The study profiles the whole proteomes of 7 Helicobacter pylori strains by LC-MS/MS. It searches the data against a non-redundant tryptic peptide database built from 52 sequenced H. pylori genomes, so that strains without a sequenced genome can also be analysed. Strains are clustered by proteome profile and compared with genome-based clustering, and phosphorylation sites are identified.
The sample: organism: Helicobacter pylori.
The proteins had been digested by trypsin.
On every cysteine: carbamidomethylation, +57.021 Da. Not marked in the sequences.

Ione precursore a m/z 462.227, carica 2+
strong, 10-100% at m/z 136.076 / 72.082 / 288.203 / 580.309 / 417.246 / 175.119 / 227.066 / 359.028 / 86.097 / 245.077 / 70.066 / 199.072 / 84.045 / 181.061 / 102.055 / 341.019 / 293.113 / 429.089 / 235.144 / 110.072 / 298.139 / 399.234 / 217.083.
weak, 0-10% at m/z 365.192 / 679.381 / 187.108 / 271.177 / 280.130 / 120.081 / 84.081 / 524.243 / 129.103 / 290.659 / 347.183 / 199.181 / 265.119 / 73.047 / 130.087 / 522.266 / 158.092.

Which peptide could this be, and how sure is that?
- EDVYEIR - 0.99

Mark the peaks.
175.119 y1, 288.203 y2, 417.246 y3, 580.309 y4, 290.659 y4++, 679.381 y5, 245.077 b2, 158.092 y1-NH3, 271.177 y2-NH3, 399.234 y3-H2O, 227.066 b2-H2O, 102.055 a1, 217.083 a2, 265.119 int YE-CO, 293.113 int YE, 72.082 Imm-V, 84.045 Imm-E-H2O, 86.097 Imm-L/I, 136.076 Imm-Y

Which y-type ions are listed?
y1, y2, y3, y4 and y5.

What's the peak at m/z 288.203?
Peak at m/z 288.203, assigned y2: the last 2 residues (IR), charge 1+.

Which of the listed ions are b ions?
b2.